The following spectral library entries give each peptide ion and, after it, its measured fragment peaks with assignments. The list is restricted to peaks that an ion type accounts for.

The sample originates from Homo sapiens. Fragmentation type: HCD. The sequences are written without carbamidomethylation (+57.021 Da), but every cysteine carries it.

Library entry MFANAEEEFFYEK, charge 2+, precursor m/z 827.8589
1. (120.081, 40) "F immonium"
2. (129.102, 10) "y1-H2O"
3. (130.086, 8) "y1-NH3"
4. (136.076, 9) "Y immonium"
5. (147.113, 10) "y1"
6. (186.087, 12) "int. AN"
7. (219.112, 6) "int. FA"
8. (251.121, 100) "a2"
9. (257.124, 9) "int. ANA"
10. (258.146, 12) "y2-H2O"
11. (276.155, 5) "y2"
12. (279.115, 28) "b2"
13. (293.112, 3) "int. YE"
14. (333.154, 8) "int. FAN"
15. (350.153, 21) "b3"
16. (404.192, 6) "int. FANA"
17. (439.220, 20) "y3"
18. (518.202, 3) "b5-NH3"
19. (535.224, 7) "b5"
20. (586.284, 20) "y4"
21. (733.356, 16) "y5"
22. (862.402, 8) "y6"
23. (991.441, 17) "y7"
24. (1102.491, 7) "y8-H2O"
25. (1120.470, 13) "y8"
26. (1191.525, 10) "y9"
27. (1305.576, 11) "y10"
28. (1376.609, 14) "y11"
Assignment confidence: very high, 99%

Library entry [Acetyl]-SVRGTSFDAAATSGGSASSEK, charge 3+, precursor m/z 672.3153
1. (120.081, 16) "F immonium"
2. (129.103, 12) "y1-H2O"
3. (363.189, 12) "y3"
4. (396.182, 7) "y9-H2O^2"
5. (446.713, 37) "b8^2"
6. (450.221, 16) "y4"
7. (473.225, 18) "b9-H2O^2"
8. (482.229, 58) "b9^2"
9. (508.746, 12) "b10-H2O^2"
10. (517.750, 37) "b10^2"
11. (521.262, 8) "y5"
12. (553.269, 11) "b11^2"
13. (594.787, 11) "b12-H2O^2"
14. (603.793, 11) "b12^2"
15. (608.290, 9) "y6"
16. (638.307, 7) "b13-H2O^2"
17. (665.313, 35) "y7"
18. (666.314, 39) "parent-H2O^3"
19. (722.333, 100) "y8"
20. (777.389, 7) "b7"
21. (791.358, 9) "y9-H2O"
22. (809.366, 89) "y9"
23. (892.418, 54) "b8"
24. (910.413, 74) "y10"
25. (963.451, 62) "b9"
26. (981.452, 33) "y11"
27. (1034.491, 54) "b10"
28. (1052.495, 10) "y12"
29. (1105.526, 32) "b11"
Assignment confidence: very high, 99%